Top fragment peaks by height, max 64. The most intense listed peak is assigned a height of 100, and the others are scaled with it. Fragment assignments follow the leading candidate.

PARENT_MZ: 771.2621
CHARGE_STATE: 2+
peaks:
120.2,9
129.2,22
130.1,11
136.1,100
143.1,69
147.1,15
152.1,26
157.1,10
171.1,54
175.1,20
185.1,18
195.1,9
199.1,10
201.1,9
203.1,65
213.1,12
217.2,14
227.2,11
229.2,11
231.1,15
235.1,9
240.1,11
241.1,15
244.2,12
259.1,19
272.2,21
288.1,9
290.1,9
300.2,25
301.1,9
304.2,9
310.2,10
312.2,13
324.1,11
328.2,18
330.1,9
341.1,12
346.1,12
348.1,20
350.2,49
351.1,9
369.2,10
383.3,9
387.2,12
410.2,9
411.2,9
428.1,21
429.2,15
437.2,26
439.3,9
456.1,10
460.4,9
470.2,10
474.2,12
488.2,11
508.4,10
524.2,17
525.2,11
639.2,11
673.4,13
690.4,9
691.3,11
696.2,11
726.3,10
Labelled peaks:
| m/z | ion |
|---|---|
| 171.1 | b2 |
| 300.2 | b3 |
| 203.1 | y2-H3PO4 |
| 350.2 | y3-H3PO4 |
| 437.2 | y4-H3PO4 |
| 524.2 | y5-H3PO4 |
| 639.2 | y6-H3PO4 |
| 726.3 | y7-H3PO4 |
| 143.1 | a2 |
| 272.2 | a3 |
| 488.2 | a5 |
| 120.2 | Imm-F |
| 351.1 | y3-H3PO4+i |
Rank 1: AVEESSDSDSSFS(ph)D - probable / AVEESSDSDSS(ph)FSD - outside chance
Mods: phosphorylation on S13; Calculated monoisotopic mass: 1540.5090 Da; Error: +0.4 ppm; Intensity explained: 34%; Bond coverage: 2 of 13; Protein match: WASH complex subunit 3 (Washc3, Q9CR27); Residues: 181-194; Species: Mus musculus; Residues the ladder does not order: A1-V2, E4-D14

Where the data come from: This sample is of Mus musculus origin. Mass spectrometer: Orbitrap Fusion Lumos. Fragment tolerance: 0.5 m/z.